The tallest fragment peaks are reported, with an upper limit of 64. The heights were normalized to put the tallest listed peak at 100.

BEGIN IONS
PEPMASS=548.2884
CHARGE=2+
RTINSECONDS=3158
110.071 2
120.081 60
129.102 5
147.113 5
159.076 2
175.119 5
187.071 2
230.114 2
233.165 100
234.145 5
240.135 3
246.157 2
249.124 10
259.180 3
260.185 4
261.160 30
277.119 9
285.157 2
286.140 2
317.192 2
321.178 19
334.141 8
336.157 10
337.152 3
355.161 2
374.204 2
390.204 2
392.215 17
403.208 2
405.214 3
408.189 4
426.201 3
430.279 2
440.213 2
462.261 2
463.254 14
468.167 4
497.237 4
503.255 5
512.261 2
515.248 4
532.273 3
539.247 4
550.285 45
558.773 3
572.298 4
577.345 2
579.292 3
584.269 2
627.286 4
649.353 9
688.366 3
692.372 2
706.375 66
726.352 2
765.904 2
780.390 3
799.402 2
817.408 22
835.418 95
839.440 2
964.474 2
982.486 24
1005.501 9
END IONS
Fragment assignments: 147.113 -> y1 | 234.145 -> y2 | 321.178 -> y3 | 392.215 -> y4 | 463.254 -> y5 | 550.285 -> y6 | 649.353 -> y7 | 706.375 -> y8 | 835.418 -> y9 | 982.486 -> y10 | 261.160 -> b2 | 390.204 -> b3 | 129.102 -> y1-H2O | 374.204 -> y4-H2O | 532.273 -> y6-H2O | 688.366 -> y8-H2O | 817.408 -> y9-H2O | 964.474 -> y10-H2O | 233.165 -> a2 | 159.076 -> SA internal | 187.071 -> EG internal | 230.114 -> SAA internal | 249.124 -> FE-CO internal | 277.119 -> FE internal | 286.140 -> EGV internal | 334.141 -> FEG internal | 120.081 -> imm. F
Possible identities:
* LFEGVSAASSK - very high
Mods: none
Chemical formula: C48H78N12O17
Theoretical neutral mass: 1094.5608 Da
Error: +1.3 ppm
Explained intensity: 82%
Organism: Mycobacterium tuberculosis
Probably co-isolated: ARPHSAEEADFLAAR, 3+, precursor 547.61. Ions: 175.119 -> y1 | 246.157 -> y2 | 317.192 -> y3 | 430.279 -> y4 | 462.261 -> b4 | 577.345 -> y5 | 692.372 -> y6

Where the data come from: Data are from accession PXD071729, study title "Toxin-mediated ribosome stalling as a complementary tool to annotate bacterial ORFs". The sample originates from Mycobacterium tuberculosis H37Rv. Protease: trypsin. Which instrument? Orbitrap Eclipse.